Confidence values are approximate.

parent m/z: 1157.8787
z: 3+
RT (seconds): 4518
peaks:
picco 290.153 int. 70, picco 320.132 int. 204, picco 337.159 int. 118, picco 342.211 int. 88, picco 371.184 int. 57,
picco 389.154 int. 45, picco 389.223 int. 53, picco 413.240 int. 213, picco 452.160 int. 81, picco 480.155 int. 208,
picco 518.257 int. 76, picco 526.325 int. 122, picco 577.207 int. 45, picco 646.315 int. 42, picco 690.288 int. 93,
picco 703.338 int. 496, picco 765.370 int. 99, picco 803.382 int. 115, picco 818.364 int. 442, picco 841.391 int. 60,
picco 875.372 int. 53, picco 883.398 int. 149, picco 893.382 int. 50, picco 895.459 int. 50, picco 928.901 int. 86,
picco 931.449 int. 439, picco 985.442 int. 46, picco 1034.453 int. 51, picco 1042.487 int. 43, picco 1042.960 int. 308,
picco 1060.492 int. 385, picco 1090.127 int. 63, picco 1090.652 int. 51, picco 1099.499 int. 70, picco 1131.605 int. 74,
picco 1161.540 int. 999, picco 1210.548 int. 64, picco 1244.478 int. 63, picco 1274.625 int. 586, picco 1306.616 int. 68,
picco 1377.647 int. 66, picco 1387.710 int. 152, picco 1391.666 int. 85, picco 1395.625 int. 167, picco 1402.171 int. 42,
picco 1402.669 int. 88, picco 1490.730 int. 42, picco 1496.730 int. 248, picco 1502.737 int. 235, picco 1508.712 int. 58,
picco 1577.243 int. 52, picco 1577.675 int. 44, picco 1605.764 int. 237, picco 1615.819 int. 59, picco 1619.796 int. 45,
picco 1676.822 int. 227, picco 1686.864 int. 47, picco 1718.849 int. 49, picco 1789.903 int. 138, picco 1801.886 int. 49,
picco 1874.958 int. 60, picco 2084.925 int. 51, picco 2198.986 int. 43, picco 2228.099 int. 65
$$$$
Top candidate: DGFC[Carbamidomethyl]PIGQMTHPESIDALDIITEIN[Deamidated]GQEVDR (confidence 0.99)
Mods: carbamidomethylation on C4 and deamidation on N25 | Molecular formula: C147H231N39O54S2 | Monoisotopic mass: 3470.5970 Da | Explained intensity: 66% | Backbone bonds with an ion: 18 of 30 | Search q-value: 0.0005 | Protein: 2-hydroxyhepta-2,4-diene-1,7-dioate isomerase (GPY51_03490, A0A6L9JFZ4) | Location: 113-143 | Organism: Photorhabdus laumondii | Observed mass: 3470.614 Da | Stretches of unproven order: D1-C4, G7-Q8, M9-H11, P12-I15, E28-R31
Marked peaks: 518.257 -> y4, 646.315 -> y5, 703.338 -> y6, 818.364 -> y7, 931.449 -> y8, 1060.492 -> y9, 1161.540 -> y10, 1274.625 -> y11, 1387.710 -> y12, 1502.737 -> y13, 1615.819 -> y14, 1686.864 -> y15, 1801.886 -> y16, 2228.099 -> y20, 1391.666 -> y25^2, 1496.730 -> y27^2, 480.155 -> b4, 577.207 -> b5, 690.288 -> b6, 875.372 -> b8, 893.382 -> b16^2, 928.901 -> b17^2, 985.442 -> b18^2, 2084.925 -> b19, 1042.960 -> b19^2, 1099.499 -> b20^2, 1042.487 -> y9-H2O, 1034.453 -> b19-NH3^2, 452.160 -> a4, 413.240 -> int. IDAL

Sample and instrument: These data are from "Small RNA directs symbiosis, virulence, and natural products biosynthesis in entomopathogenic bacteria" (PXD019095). The sample was prepared from Photorhabdus laumondii. Enzyme used for proteolysis: trypsin. The experiment used Q Exactive as its mass spectrometer.